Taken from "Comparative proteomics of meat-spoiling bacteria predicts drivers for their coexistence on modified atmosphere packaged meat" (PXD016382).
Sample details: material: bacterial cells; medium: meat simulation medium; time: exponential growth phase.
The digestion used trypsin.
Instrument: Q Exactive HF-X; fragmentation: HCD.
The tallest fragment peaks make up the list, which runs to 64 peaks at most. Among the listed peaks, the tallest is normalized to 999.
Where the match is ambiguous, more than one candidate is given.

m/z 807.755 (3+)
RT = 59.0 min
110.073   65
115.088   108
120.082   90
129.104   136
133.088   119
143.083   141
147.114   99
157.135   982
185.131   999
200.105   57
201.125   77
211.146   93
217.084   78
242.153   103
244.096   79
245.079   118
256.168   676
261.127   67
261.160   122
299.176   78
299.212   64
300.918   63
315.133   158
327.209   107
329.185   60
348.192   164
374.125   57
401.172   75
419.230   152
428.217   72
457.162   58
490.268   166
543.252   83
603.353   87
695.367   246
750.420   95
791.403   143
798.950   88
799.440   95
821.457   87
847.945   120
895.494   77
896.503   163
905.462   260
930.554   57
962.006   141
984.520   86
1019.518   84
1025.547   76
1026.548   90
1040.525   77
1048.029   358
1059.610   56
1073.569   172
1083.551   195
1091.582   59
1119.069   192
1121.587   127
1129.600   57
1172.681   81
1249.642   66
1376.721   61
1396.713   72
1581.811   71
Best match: ALAAGDIDINAFQHYAFLAASNK (almost certain)
Share of listed intensity explained: 75% | Cleavages seen: 20 of 22 | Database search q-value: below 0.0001 | Precursor neutral mass: 2420.243 Da
What each peak is: 110.073 is Imm-H, 115.088 is int AA-CO, 120.082 is Imm-F, 129.104 is y(1)-H2O+, 143.083 is int AA, 147.114 is y(1)+, 157.135 is a(2)+, 185.131 is b(2)+, 200.105 is int AAG, 244.096 is int AGD, 256.168 is b(3)+, 261.160 is y(2)+, 299.176 is int INA, 299.212 is a(4)+, 315.133 is int AAGD, 327.209 is b(4)+, 348.192 is y(3)+, 401.172 is int GDID, 419.230 is y(4)+, 490.268 is y(5)+, 603.353 is y(6)+, 750.420 is y(7)+, 791.403 is y(14)++, 821.457 is y(8)+, 847.945 is y(15)++, 905.462 is y(16)++, 962.006 is y(17)++, 984.520 is y(9)+, 1019.518 is y(18)++, 1025.547 is b(11)+, 1026.548 is b(11)+ isotope, 1048.029 is y(19)++, 1083.551 is y(20)++, 1119.069 is y(21)++, 1121.587 is y(10)+, 1249.642 is y(11)+, 1396.713 is y(12)+, 1581.811 is y(14)+